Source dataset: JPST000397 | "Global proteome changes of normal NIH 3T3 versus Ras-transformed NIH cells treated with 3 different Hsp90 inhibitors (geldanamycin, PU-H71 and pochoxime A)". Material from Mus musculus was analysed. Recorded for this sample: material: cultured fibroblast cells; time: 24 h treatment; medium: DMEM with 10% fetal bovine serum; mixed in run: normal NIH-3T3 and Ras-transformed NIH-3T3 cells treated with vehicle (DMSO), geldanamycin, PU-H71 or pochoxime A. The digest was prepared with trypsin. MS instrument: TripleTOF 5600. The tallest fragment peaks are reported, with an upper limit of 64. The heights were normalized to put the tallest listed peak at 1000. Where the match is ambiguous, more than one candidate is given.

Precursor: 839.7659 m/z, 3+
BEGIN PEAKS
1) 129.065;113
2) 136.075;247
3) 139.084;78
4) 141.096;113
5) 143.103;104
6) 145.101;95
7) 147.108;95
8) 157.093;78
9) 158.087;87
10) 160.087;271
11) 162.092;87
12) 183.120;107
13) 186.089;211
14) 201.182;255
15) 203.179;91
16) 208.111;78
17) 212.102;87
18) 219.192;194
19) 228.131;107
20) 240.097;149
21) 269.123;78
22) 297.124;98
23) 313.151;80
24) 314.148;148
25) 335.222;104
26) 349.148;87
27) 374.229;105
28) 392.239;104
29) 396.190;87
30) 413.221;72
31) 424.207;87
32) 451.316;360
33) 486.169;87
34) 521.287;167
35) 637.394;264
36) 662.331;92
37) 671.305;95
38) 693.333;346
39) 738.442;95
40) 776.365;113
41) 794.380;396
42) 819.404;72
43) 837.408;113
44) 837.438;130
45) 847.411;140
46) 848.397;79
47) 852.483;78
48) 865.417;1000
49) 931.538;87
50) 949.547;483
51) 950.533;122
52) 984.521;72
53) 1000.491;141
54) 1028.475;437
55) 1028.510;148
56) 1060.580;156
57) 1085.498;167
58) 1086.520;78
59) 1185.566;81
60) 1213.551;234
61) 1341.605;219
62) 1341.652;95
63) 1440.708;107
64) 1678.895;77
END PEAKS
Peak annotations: 136.075 immonium Y; 212.102 PN internal; 228.131 QV internal; 313.151 PNT internal; 349.148 YGQ internal; 392.239 b1; 451.316 y1; 521.287 b2; 637.394 y2; 693.333 b4; 738.442 y3; 776.365 b5-18; 794.380 b5; 847.411 b6-18; 852.483 y4; 865.417 b6; 949.547 y5; 1028.475 b7; 1060.580 y6-17; 1085.498 b8; 1185.566 a9; 1213.551 b9; 1341.605 b10
Match: (+304.21)-SEGDTAYGQQVQPNTWK(+304.21) (99%)
PTMs: an iTRAQ 8-plex tag on the N-terminus and an iTRAQ 8-plex tag on K17
Calculated mass: 2516.2757 Da
From protein: Lipoma-preferred partner homolog (Lpp, Q8BFW7)
Position in protein: 312-328
Protein's organism: Mus musculus
Order not fixed by the main ion series: G3-D4, V11-Q12